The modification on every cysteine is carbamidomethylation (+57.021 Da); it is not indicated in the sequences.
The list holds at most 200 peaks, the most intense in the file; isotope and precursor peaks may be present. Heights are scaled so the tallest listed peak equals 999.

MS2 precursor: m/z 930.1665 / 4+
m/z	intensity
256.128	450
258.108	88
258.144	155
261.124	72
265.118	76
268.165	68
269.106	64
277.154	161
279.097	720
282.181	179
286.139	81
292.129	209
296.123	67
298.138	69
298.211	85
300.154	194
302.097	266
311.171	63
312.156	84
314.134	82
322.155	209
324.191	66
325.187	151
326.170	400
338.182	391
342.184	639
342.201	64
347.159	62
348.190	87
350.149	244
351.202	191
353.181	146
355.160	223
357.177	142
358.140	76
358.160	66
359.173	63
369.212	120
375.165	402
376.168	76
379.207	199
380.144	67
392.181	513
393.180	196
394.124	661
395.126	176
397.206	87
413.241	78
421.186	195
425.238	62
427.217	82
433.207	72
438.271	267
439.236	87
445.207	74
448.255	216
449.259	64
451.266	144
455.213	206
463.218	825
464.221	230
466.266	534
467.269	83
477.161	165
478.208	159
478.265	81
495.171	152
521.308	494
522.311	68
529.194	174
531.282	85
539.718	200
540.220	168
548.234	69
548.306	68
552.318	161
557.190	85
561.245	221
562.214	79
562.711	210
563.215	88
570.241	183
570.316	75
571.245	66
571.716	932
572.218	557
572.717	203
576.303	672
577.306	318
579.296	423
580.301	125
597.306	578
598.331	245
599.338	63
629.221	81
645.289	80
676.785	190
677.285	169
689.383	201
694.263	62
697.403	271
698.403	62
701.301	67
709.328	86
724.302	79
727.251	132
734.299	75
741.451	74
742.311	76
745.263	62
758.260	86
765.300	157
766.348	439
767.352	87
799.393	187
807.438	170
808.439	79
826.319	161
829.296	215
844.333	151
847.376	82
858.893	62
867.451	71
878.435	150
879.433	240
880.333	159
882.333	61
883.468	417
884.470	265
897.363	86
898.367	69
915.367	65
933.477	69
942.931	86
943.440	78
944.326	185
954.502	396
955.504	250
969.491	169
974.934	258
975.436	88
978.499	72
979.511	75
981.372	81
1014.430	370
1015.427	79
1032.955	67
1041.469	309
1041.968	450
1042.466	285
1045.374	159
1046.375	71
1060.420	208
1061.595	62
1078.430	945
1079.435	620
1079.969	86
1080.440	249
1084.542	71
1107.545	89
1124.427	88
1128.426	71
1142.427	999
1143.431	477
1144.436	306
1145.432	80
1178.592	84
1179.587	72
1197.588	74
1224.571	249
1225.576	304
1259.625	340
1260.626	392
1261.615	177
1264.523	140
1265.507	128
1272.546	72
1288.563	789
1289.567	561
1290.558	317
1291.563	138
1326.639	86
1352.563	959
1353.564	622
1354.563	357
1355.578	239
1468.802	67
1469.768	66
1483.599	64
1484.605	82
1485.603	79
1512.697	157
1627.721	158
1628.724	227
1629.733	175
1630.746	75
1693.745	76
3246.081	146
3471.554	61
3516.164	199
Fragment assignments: y2 +M[Oxidation]R (322.16), y4 +M[Oxidation]C (629.22), y5 +E (758.26), y6 +A (829.30), y7 +D (944.33), y8 +T (1045.37), y9 +P (1142.43), y9^2 (571.72), y11 +PL (1352.56), y11^2 (676.79), y12 +M (1483.60), y12^2 (742.31), y14 +PL (1693.75), y14^2 (847.38), y17^2 +PSA (974.93), b2 +YD (279.10), b3 +D (394.12), b4 +Y (557.19), b6 +TS (745.26), b7 +V (844.33), b8 +A (915.37), b9 +Y (1078.43), b10 +W (1264.52), y5-64 (694.26), y6-64 (765.30), y7-64 (880.33), y8-64 (981.37), y9-64^2 (539.72), y9-18^2 (562.71), y11-64 (1288.56), y14-64 (1629.73), y17-64^2 (942.93), b6-18 (727.25), b7-18 (826.32), b8-18 (897.36), b9-18 (1060.42), a4 (529.19), int(PSA) (256.13), int(SVA) (258.14), int(APL) (282.18), int(PTD-18) (296.12), int(PTD) (314.13), int(PLM) (342.18), int(PSAP) (353.18), int(LPSA) (369.21), int(DYT) (380.14), int(AYW) (421.19), int(LPTD) (427.22), int(PLMP) (439.24), int(PSAPL) (466.27), int(WYQ) (478.21), int(DDYT) (495.17), int(PLMPL) (552.32), int(PSAPLM) (597.31), b3 iso1 (395.13), int(PSAPL) iso1 (467.27), y9-64^2 iso1 (540.22), y9-18^2 iso1 (563.22), y9^2 iso1 (572.22), y9^2 iso2 (572.72), y11^2 iso1 (677.29), b8-18 iso1 (898.37), y17-64^2 iso1 (943.44), y17^2 iso1 (975.44), y8 iso1 (1046.38), b9 iso1 (1079.44), b9 iso2 (1080.44), y9 iso1 (1143.43), y9 iso2 (1144.44), y9 iso3 (1145.43), y11-64 iso1 (1289.57), y11 iso1 (1353.56), y11 iso2 (1354.56), y11 iso3 (1355.58), y12 iso1 (1484.61), y12 iso2 (1485.60), y14-64 iso1 (1630.75)
Likeliest peptide: YDDYTSVAYWYQTLPSAPLMPLPTDAEM[Oxidation]CM[Oxidation]R (90%)
Chemical formula: C165H241N37O53S4; Mass error: +5.0 ppm; Bonds covered: 19 of 30; Observed mass: 3716.637 Da

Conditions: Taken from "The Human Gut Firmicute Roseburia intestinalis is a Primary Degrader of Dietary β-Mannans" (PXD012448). Organism: Roseburia intestinalis L1-82. The study asks how the gut Firmicute Roseburia intestinalis degrades dietary β-mannans. Cultures grown on YCFA with glucose or acetylated galactoglucomannan (AcGGM) as sole carbon source were compared by label-free proteomics of gel-fractionated proteins. Recorded for this sample: strain: L1-82; genome: PRJNA30005; medium: YCFA with 0.5% glucose; time: mid-exponential phase. The peptides result from digestion with trypsin. For these measurements the instrument was Q Exactive and fragmentation was done by HCD.